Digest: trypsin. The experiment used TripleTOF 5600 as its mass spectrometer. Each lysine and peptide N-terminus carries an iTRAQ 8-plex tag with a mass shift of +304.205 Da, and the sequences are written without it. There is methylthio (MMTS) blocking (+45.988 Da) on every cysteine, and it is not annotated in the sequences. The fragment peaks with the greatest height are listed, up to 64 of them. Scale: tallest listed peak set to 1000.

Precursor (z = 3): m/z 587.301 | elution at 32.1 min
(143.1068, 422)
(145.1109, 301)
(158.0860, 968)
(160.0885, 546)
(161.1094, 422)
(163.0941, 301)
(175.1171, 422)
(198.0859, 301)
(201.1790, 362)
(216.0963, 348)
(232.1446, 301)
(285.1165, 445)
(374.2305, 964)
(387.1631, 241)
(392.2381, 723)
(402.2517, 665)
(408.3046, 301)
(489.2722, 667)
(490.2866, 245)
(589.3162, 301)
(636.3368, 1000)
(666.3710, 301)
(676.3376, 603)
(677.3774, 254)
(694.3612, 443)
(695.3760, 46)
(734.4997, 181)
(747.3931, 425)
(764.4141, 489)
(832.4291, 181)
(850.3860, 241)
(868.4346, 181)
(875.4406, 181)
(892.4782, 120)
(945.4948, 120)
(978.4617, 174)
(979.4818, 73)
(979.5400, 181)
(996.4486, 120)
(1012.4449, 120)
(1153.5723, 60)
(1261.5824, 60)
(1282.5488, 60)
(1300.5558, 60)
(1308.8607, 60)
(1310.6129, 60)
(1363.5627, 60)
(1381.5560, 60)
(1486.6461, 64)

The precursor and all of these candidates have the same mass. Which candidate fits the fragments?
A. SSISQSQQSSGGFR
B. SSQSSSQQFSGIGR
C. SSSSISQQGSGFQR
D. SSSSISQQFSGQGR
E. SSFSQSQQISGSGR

B. The b and y ions that match come to 2 for A, 12 for B, 2 for C, 3 for D and 5 for E.

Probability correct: 99%
Annotated peaks:
m/z 175.1171: y1
m/z 198.0859: SQ-H2O internal
m/z 216.0963: SQ internal
m/z 232.1446: y2
m/z 392.2381: b1
m/z 402.2517: y4
m/z 489.2722: y5
m/z 589.3162: b3-H2O
m/z 636.3368: y6
m/z 666.3710: a4
m/z 694.3612: b4
m/z 747.3931: y7-NH3
m/z 764.4141: y7
m/z 868.4346: b6
m/z 875.4406: y8-NH3
m/z 892.4782: y8
m/z 978.4617: b7-H2O
m/z 979.4818: y9
m/z 1153.5723: y11